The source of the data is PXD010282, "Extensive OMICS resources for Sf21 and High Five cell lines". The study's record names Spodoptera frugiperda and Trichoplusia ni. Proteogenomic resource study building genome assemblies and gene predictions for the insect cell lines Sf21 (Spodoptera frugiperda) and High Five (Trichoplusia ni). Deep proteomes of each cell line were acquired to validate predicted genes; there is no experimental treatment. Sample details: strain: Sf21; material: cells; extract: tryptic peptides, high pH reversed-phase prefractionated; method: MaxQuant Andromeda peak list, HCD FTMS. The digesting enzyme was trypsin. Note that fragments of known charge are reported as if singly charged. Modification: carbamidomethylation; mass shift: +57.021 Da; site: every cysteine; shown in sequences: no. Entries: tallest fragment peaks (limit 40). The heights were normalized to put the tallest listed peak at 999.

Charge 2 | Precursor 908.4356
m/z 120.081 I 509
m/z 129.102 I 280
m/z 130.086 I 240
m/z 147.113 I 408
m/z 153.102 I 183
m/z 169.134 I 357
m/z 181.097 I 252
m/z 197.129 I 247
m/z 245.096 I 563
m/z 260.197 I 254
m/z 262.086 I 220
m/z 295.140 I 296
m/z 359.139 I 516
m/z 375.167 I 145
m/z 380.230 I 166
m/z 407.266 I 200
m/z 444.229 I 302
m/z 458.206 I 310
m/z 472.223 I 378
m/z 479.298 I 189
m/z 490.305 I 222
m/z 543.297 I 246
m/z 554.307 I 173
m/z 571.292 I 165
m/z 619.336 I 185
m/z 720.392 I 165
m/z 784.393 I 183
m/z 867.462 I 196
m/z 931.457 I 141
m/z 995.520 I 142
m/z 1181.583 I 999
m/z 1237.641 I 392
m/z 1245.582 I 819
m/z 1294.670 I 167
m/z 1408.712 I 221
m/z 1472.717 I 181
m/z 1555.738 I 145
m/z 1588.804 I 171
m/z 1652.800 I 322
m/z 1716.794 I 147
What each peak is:
147.113	y1 +K
260.197	y2 +I
407.266	y3 +F
554.307	y4 +M[Oxidation]
784.393	y6 +TE
931.457	y7 +F
1245.582	y10 +GEQ
1472.717	y12 +NI
1716.794	y14 +PM[Oxidation]
197.129	b2 +VP
458.206	b4 +M[Oxidation]N
571.292	b5 +I
129.102	y1-H2O
130.086	y1-NH3
490.305	y4-CH4SO
720.392	y6-CH4SO
867.462	y7-CH4SO
995.520	y8-CH4SO
1181.583	y10-CH4SO
1294.670	y11-CH4SO
1408.712	y12-CH4SO
1555.738	y13-CH4SO
1652.800	y14-CH4SO
169.134	a2
543.297	a5
359.139	internal PM[Oxidation]N
375.167	internal M[Oxidation]NI
472.223	internal PM[Oxidation]NI
120.081	immonium F
Assignment: VPM[Oxidation]NIGEQFTEM[Oxidation]FIK (99%)
Modifications: oxidation on M3 and oxidation on M12
Formula: C81H126N18O25S2
Monoisotopic mass: 1814.8583 Da
Precursor mass error: -0.9 ppm
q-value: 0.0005
Order taken from the database: G6-Q8, T10-E11